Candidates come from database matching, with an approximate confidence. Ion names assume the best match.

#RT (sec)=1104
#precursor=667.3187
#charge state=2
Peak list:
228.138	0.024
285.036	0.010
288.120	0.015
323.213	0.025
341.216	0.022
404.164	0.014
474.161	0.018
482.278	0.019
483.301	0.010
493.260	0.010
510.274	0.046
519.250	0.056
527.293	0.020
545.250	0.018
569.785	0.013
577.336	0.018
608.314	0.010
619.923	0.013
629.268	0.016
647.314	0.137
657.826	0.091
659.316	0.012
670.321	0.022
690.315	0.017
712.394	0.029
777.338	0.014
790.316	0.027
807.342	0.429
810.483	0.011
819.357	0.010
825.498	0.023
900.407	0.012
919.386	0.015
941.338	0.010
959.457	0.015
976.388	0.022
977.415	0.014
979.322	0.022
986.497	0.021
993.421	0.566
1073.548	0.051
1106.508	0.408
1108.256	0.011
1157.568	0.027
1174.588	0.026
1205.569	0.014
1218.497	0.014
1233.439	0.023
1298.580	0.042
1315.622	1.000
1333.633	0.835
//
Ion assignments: 519.250 -> y5, 647.314 -> y6, 807.342 -> y7, 993.421 -> y8, 1106.508 -> y9, 1205.569 -> y10, 228.138 -> b2, 341.216 -> b3, 527.293 -> b4, 790.316 -> y7-NH3, 976.388 -> y8-NH3, 545.250 -> y9-NH3^2+, 323.213 -> b3-H2O, 510.274 -> b4-NH3, 1333.633 -> precursor, 288.120 -> internal TEG
Best match: QVLWC(cam)QTEGGR
Reliability: confident
Elemental formula: C56H88N18O18S
Calculated mass: 1332.6245 Da
Bonds covered: 6 of 10
Measured neutral mass: 1332.623 Da

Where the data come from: Sample from Phytophthora nicotianae. The sample: material: zoospore cell body membrane fraction; time: zoospore stage; medium: V8 liquid medium, then 2% water agar for 7 days, zoospores released in water; extract: membrane-enriched (Mem-PER), SDS-PAGE gel band in-gel tryptic digest. The proteins underwent trypsin digestion. Acquisition was done on timsTOF Pro.